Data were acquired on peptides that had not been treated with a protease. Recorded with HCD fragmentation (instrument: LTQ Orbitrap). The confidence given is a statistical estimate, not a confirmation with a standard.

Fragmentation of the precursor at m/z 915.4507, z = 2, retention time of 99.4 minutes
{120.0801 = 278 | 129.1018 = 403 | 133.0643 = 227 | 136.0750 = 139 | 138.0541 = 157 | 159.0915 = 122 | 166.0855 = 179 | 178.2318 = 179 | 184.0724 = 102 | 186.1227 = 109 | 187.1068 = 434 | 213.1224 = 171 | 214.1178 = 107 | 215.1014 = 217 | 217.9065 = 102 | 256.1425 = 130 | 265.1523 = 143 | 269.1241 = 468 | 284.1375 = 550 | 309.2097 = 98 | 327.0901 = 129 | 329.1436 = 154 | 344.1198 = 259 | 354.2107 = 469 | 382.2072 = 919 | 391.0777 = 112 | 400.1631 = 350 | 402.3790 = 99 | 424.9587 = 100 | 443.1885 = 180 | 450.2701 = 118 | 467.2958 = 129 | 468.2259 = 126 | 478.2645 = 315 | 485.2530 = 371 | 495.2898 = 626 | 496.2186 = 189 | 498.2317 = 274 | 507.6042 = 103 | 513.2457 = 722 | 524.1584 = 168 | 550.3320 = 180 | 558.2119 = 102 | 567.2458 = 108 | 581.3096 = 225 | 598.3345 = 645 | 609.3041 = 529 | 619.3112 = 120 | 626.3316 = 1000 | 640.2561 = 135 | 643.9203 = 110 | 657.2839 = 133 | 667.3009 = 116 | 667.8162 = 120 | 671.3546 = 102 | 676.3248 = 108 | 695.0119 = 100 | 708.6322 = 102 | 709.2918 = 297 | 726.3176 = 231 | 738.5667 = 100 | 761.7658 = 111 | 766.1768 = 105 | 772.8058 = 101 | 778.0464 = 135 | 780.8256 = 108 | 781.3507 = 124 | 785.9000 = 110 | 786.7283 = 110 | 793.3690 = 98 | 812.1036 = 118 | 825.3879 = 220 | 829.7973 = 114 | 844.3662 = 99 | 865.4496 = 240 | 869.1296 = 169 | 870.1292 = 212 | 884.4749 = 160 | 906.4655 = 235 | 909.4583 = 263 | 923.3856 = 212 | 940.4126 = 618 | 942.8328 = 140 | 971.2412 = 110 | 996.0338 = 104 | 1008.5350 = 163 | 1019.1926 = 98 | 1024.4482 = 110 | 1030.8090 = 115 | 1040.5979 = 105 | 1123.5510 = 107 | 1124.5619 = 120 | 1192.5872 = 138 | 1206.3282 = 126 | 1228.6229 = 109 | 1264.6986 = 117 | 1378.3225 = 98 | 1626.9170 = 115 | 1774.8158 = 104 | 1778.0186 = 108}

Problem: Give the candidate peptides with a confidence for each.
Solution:
* MPGNIIPWVDNNVDVF: 99%

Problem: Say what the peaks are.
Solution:
b6 626.3316
b5 513.2457
a6 598.3345
b6-NH3 609.3041
a5 485.2530
b4 400.1631
immonium F 120.0801
b8 909.4583
b5-NH3 496.2186
y1 166.0855
b9 1008.5350
y2 265.1523
immonium W 159.0915
b10 iso1 1124.5619
b10 1123.5510

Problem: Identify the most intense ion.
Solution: The peak at m/z 626.3316 belongs to b6, i.e. the first 6 residues (MPGNII), charge 1+.

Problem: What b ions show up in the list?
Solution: b4, b5, b6, b8, b9 and b10.

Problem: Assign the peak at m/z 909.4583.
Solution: What appears at m/z 909.4583 is b8, namely the first 8 residues (MPGNIIPW), charge 1+.